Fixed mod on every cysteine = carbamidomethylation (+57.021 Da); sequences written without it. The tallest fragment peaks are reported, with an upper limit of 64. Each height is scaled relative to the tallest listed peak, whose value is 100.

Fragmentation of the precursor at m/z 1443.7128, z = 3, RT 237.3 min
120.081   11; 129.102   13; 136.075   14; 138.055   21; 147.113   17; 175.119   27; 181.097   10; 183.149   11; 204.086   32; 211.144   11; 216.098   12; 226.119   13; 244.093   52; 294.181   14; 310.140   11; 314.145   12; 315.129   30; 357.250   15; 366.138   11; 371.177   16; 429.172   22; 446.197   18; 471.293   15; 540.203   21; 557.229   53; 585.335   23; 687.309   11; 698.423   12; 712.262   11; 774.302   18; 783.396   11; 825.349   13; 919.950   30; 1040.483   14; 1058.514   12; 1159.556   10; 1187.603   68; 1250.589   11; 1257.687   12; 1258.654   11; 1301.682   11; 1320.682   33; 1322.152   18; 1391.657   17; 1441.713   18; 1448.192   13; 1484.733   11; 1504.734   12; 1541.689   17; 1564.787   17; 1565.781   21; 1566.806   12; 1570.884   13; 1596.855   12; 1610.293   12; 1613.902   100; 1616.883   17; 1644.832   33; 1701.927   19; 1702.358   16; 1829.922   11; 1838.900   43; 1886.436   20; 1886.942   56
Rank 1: none found

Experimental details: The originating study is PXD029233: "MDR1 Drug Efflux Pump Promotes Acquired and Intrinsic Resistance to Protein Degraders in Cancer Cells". organism=Homo sapiens. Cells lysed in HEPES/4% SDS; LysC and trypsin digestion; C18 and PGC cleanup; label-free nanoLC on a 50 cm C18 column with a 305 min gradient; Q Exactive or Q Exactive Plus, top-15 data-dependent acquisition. The sample: strain: SUM159; material: cancer cells; resistance: MZ1-resistant; extract: total proteome. The proteins underwent trypsin digestion. For these spectra the fragmentation method was HCD.